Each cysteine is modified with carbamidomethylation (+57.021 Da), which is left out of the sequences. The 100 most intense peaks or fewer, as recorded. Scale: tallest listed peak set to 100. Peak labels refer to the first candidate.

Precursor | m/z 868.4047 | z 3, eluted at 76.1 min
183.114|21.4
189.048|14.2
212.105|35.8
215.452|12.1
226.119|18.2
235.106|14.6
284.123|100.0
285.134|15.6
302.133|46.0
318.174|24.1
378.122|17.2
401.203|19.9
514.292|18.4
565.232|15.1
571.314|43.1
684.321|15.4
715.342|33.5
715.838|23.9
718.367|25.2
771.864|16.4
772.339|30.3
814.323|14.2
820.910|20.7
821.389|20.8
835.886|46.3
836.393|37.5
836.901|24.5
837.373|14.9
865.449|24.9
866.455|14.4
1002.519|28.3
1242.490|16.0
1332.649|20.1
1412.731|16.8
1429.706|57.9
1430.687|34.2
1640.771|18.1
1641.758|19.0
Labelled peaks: 318.174 -> y3, 514.292 -> y5, 571.314 -> y6, 865.449 -> y8, 1002.519 -> y9, 1332.649 -> y12, 1429.706 -> y13, 715.342 -> y13++, 1640.771 -> y15, 820.910 -> y15++, 302.133 -> b3, 401.203 -> b4, 284.123 -> b3-H2O, 285.134 -> int. HF, 715.838 -> y13++ isotope, 866.455 -> y8 isotope
What it could be: {"ATEVADFDNPNPAMQHFFGPVGNK": "90%"}
PTMs: none
Elemental formula: C116H167N31O36S
Calculated monoisotopic mass: 2602.1911 Da
Intensity explained: 51%
Cleavages seen: 10 of 23
Protein match: Immunoglobulin A1 protease (iga, Q97QP7)
Protein positions: 1589-1612
Stretches of unproven order: A1-E3, A5-N9, P10-N11, A13-Q15, P20-V21, G22-K24

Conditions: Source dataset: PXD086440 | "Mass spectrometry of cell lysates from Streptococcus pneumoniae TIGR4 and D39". The study's record names Streptococcus pneumoniae TIGR4 and Streptococcus pneumoniae D39. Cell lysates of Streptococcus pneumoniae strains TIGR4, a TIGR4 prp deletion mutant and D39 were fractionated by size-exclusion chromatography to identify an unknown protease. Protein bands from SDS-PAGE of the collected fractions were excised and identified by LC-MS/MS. Protease for the digest: trypsin. Data were collected on Q Exactive HF.